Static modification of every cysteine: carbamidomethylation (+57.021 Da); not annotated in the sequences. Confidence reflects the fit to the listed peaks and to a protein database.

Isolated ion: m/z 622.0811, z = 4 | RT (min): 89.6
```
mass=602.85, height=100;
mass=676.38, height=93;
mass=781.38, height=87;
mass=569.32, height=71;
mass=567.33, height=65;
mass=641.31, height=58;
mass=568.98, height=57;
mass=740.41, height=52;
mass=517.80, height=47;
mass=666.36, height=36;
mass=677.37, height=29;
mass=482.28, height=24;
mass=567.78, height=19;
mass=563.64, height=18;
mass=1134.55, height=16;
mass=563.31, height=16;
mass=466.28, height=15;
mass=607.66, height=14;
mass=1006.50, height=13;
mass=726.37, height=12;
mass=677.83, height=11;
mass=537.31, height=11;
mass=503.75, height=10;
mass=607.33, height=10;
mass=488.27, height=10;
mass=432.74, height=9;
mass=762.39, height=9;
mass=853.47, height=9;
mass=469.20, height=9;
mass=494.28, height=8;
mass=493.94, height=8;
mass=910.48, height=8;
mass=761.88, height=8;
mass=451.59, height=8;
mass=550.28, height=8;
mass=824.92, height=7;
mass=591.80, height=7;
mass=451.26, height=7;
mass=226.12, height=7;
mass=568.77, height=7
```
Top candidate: (pyro)-QRVVAEDPQQFAVAVPHTTRPR (99%)
Modifications: cyclisation to pyroglutamate on the N-terminus
Chemical formula: C109H173N35O32
Monoisotopic mass: 2484.2986 Da
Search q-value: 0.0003
Fragment matches:
ion	m/z
y7++	432.74
y8++	482.28
y9++	517.80
y10++	567.33
y11++	602.85
y12++	676.38
y12+++	451.26
y13++	740.41
y13+++	493.94
y15+++	568.98
y16++	910.48
y16+++	607.33
b4	466.28
b5	537.31
b6	666.36
b7	781.38
b9	1006.50
b9++	503.75
b10	1134.55
b10++	567.78
b11++	641.31
b13++	726.37
b14++	761.88
PQ internal	226.12
DPQQ internal	469.20
y12+++ isotope	451.59
y13+++ isotope	494.28
y15+++ isotope	569.32
y16+++ isotope	607.66
b14++ isotope	762.39

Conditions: The sample comes from Mus musculus. Sample conditions: run type: fraction series; strain: C57BL/6; material: hippocampus; extract: synaptosome fraction; treatment: DSSO cross-linking; fraction: SCX fraction 18. Proteolysis: trypsin. Run on LTQ Orbitrap Elite, fragmented with CID.